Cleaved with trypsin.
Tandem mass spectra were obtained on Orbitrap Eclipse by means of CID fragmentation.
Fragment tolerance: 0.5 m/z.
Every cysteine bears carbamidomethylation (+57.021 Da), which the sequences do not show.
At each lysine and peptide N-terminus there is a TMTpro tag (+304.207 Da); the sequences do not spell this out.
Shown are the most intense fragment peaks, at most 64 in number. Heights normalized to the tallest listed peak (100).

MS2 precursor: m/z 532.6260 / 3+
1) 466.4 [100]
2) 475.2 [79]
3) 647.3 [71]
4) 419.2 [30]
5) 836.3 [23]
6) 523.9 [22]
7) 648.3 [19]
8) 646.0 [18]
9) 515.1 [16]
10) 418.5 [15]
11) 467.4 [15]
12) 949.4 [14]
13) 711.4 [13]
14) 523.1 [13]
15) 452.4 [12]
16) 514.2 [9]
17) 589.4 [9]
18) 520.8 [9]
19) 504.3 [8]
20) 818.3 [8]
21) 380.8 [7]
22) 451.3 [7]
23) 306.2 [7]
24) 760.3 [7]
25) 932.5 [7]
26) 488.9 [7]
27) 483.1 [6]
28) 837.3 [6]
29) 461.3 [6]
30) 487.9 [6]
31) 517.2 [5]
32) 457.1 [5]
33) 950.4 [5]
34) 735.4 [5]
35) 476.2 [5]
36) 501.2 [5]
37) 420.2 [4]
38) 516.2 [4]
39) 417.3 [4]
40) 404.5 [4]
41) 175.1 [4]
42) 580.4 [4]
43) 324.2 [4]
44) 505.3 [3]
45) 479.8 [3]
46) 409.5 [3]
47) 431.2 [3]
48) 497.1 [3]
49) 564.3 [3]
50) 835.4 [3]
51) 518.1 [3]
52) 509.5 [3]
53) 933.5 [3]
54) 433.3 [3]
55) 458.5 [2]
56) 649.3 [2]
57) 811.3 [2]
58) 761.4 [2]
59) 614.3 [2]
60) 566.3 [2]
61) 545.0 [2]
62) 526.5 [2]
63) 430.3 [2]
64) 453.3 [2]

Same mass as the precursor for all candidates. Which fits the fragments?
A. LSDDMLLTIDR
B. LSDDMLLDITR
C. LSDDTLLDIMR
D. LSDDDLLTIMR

(C)
Ion matches (b and y): 8 for A, 8 for B, 15 for C and 9 for D.

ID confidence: 0.99
Marked peaks:
175.1  y1
306.2  y2
419.2  y3
647.3  y5
324.2  y5^2
760.3  y6
380.8  y6^2
431.2  y7^2
735.4  b4
836.3  b5
949.4  b6
475.2  b6^2
589.4  b8^2
646.0  b9^2
711.4  b10^2
517.2  y4-17
818.3  b5-18
466.4  b6-18^2
420.2  y3 iso1
648.3  y5 iso1
761.4  y6 iso1
837.3  b5 iso1
950.4  b6 iso1